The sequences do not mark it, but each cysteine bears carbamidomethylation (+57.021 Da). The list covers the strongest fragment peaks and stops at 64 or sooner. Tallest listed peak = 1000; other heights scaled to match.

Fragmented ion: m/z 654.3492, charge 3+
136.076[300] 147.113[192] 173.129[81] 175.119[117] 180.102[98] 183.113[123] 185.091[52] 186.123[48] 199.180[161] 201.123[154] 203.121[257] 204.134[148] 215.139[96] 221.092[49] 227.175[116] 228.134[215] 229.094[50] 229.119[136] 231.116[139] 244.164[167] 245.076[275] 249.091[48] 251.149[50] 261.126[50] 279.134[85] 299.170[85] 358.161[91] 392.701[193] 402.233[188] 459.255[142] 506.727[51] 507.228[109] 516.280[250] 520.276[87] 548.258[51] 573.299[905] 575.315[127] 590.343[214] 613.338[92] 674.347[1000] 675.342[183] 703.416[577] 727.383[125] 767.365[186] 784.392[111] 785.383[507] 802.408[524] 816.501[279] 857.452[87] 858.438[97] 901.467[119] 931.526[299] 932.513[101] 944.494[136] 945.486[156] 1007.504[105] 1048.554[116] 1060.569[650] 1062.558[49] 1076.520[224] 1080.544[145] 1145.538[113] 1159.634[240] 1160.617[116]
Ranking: {"KYGAGLLIDEVQTGGGPTGK": "firm"}
Chemical formula: C86H141N23O29; Theoretical neutral mass: 1960.0266 Da; Matched intensity: 67%; Bonds covered: 12 of 19; Protein's organism: Psylliodes chrysocephalus
Fragment matches: [(147.113, "y1"), (204.134, "y2"), (402.233, "y4"), (459.255, "y5"), (516.280, "y6"), (573.299, "y7"), (674.347, "y8"), (802.408, "y9"), (901.467, "y10"), (1145.538, "y12"), (703.416, "b7"), (816.501, "b8"), (931.526, "b9"), (1060.569, "b10"), (1159.634, "b11"), (186.123, "y2-H2O"), (784.392, "y9-H2O"), (785.383, "y9-NH3"), (392.701, "y9-H2O²⁺"), (199.180, "internal LL-CO"), (201.123, "internal ID-CO"), (221.092, "internal YG"), (227.175, "internal LL"), (228.134, "internal VQ"), (229.119, "internal ID"), (245.076, "internal DE"), (299.170, "internal GAGL"), (358.161, "internal IDE"), (136.076, "immonium Y")]

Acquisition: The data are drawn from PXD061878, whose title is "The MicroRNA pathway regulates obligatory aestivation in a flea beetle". Organism: Psylliodes chrysocephalus. The peptides result from digestion with trypsin. Acquisition details: instrument Q Exactive, fragmentation HCD.